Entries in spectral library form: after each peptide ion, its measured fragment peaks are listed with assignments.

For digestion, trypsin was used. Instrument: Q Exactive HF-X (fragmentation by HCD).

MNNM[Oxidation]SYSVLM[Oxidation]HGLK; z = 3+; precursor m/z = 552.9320
104.0546 (100) = imm. M, 110.0730 (21) = imm. H
120.0826 (80), 129.1041 (53) = y1-H2O
130.0882 (19) = y1-NH3, 136.0776 (94) = imm. Y
147.1148 (37) = y1, 155.0836 (12)
171.0789 (14), 173.0944 (16)
175.1215 (26), 181.0635 (12)
189.0895 (18), 201.0714 (18)
201.0902 (17), 204.1371 (16)
215.1418 (14), 217.0853 (19)
223.1106 (18), 229.0671 (14) = b2-NH3
233.1681 (61), 243.1376 (37)
246.0939 (20) = b2, 249.1631 (25)
258.1478 (12), 261.1627 (14)
262.0892 (15), 277.1585 (32)
286.1437 (14), 317.2226 (17) = y3
330.1149 (27), 347.2074 (15)
454.2835 (23) = y4, 456.7423 (23)
484.2683 (13), 513.2869 (13)
537.3206 (13) = y5-CH4SO, 541.2924 (57)
582.2092 (14), 595.2330 (13)
601.3199 (22) = y5, 640.3635 (19)
650.4099 (21) = y6-CH4SO, 669.7949 (14)
673.2178 (23), 697.8046 (37)
698.3058 (43), 713.3576 (13)
714.4099 (36) = y6, 727.3957 (33)
733.3839 (16), 736.4545 (23)
771.3394 (17), 771.8396 (23)
777.4100 (17), 813.4752 (14) = y7
820.2883 (34), 826.4438 (12)
827.4462 (17), 836.5114 (17) = y8-CH4SO
900.5090 (31) = y8, 912.4800 (36)
1025.3717 (13), 1150.6068 (12) = y10
Confidence: good, 95%

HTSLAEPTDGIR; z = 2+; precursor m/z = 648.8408
101.0728 (14), 110.0730 (90) = imm. H
129.1042 (29), 130.0880 (8)
136.0776 (30), 138.0570 (59)
144.0676 (12), 147.1150 (24)
166.0999 (7), 168.0679 (14)
175.1218 (12) = y1, 186.0784 (12)
195.0902 (19), 201.1260 (12)
211.1221 (9) = a2, 215.1419 (15)
216.1011 (8), 218.1532 (35)
239.1172 (66) = b2, 258.1489 (7)
300.1216 (9), 300.9525 (15)
312.1600 (9), 319.2019 (65)
330.1699 (15), 343.1652 (19)
345.2290 (42) = y3, 365.1892 (9)
371.1586 (24) = int(PTDG), 380.1713 (13)
389.1716 (23), 413.2097 (14)
416.2202 (12), 430.1932 (9)
431.2185 (23), 434.2306 (42)
451.2094 (19), 466.2372 (9)
469.1587 (8), 474.2622 (12)
484.2476 (30) = int(PTDGI), 499.2246 (7)
502.2576 (46), 535.2794 (25)
540.1978 (8), 566.2117 (8)
585.3563 (11), 604.3389 (13)
611.2353 (14), 617.8265 (9)
629.2443 (31), 630.3578 (49)
630.8275 (7), 639.3184 (7) = b6
639.8349 (100) = precursor-H2O^2+, 658.3600 (31) = y6
694.3199 (7), 787.4089 (9) = y7
814.3162 (7), 858.4454 (18) = y8
971.5294 (12) = y9, 1058.5607 (54) = y10
1159.6083 (33) = y11, 1169.6034 (11)
Confidence: firm, 99%